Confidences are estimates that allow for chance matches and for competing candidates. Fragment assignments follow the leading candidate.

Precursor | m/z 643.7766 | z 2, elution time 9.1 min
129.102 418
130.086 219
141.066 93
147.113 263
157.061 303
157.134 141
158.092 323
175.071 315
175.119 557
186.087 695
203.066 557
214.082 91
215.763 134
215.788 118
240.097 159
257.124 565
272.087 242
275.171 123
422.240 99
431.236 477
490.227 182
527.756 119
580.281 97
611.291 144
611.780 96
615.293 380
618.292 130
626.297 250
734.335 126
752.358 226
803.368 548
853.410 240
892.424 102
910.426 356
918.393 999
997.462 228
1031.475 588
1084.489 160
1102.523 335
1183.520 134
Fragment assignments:
y1 147.113
y2 275.171
y3 422.240
y6 752.358
y7 853.410
y8 910.426
y9 997.462
y10 1084.489
b2 203.066
y1-H2O 129.102
y1-NH3 130.086
y8-H2O 892.424
y9-H2O(2+) 490.227
b3-H2O 272.087
a2 175.071
Shortlist:
  SDSSGTTDNFQK [99%]
Modifications: none | Formula: C51H79N15O24 | Precursor mass error: -2.8 ppm | Cleavages seen: 8 of 11

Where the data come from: Proteins were cut into peptides with trypsin. Precursors were fragmented using HCD; instrument: Q Exactive HF.